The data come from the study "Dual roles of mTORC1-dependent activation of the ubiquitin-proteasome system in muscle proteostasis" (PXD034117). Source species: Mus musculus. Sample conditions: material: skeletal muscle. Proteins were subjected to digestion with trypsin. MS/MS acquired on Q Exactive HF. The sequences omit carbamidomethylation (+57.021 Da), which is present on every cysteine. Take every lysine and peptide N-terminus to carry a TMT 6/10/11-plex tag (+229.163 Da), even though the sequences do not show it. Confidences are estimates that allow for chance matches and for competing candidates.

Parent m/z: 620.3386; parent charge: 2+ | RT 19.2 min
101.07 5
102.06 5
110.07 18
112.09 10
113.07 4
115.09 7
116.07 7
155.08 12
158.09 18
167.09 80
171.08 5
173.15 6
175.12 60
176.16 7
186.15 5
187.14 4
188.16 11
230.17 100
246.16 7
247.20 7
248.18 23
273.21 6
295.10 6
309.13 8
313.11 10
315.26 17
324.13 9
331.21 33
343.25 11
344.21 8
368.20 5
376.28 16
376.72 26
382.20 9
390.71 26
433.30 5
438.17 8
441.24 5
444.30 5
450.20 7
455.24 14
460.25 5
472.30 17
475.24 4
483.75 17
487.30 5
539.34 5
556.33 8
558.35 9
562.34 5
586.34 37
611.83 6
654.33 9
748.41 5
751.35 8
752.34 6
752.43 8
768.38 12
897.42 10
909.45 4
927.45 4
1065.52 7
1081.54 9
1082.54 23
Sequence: LENGHGLDR
Match confidence: very likely, 95%
PTMs: only the fixed ones; Mass error: +4.5 ppm; Matched intensity: 48%; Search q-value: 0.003; Source protein: Protein piccolo (Pclo, Q9QYX7)
Annotated peaks: 175.12 is y(1)+ +R, 460.25 is y(4)+ +GLD, 654.33 is y(6)+ +GH, 768.38 is y(7)+ +N, 897.42 is y(8)+ +E, 343.25 is b(1)+ +L, 472.30 is b(2)+ +E, 586.34 is b(3)+ +N, 390.71 is b(5)++ +GH, 158.09 is y(1)-NH3+, 751.35 is y(7)-NH3+, 382.20 is b(5)-NH3++, 315.26 is a(1)+, 444.30 is a(2)+, 558.35 is a(3)+, 611.83 is precursor-NH3++, 309.13 is internal NGH, 438.17 is internal ENGH, 102.06 is immonium E, 110.07 is immonium H, 112.09 is immonium R-NH3, 230.17 is whole tag